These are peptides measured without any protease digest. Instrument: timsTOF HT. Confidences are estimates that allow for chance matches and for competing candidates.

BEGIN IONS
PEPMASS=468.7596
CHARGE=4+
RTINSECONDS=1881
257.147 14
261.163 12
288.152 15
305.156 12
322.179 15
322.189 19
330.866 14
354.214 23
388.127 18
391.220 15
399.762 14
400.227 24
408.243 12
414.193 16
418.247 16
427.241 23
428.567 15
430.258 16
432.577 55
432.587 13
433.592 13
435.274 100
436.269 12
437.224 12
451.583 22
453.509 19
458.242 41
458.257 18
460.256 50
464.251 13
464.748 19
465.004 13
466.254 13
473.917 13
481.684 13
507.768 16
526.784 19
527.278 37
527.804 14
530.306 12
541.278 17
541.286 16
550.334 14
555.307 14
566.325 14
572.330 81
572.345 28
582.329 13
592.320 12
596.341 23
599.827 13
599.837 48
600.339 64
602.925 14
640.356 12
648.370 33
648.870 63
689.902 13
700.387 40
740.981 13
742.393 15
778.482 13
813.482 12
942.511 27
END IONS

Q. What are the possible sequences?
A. QSLFTPKQEIQHLFR (almost certain)

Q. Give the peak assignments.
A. y3 (435.274) | y4 (572.330) | y9^2+ 13C (600.339) | y10^3+ (432.577) | y9^2+ (599.837) | b4-H2O (458.242) | y5 (700.387) | y8-NH3^2+ (527.278) | y10^2+ (648.370) | y7 (942.511) | y9^3+ (400.227) | internal-PKQ (354.214) | internal-PKQEI (596.341) | y2 (322.189) | y8-H2O^2+ (526.784) | y3-NH3 (418.247) | y4-NH3 (555.307) | y11^3+ (466.254) | prec-H2O^4+ (464.251) | y2-NH3 (305.156) | y6 (813.482)

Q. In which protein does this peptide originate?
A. Dolichyl-diphosphooligosaccharide--protein glycosyltransferase subunit 2 (Rpn2, Q9DBG6), residues 517 to 531.

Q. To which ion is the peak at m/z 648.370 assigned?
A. m/z 648.370 is due to y10^2+, that is, the last 10 residues (PKQEIQHLFR), charge 2+.

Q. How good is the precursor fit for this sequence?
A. Using the theoretical m/z of 468.7586, one obtains an error of +2.1 ppm.

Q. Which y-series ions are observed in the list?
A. y2, y3, y4, y5, y6, y7, y9, y10 and y11.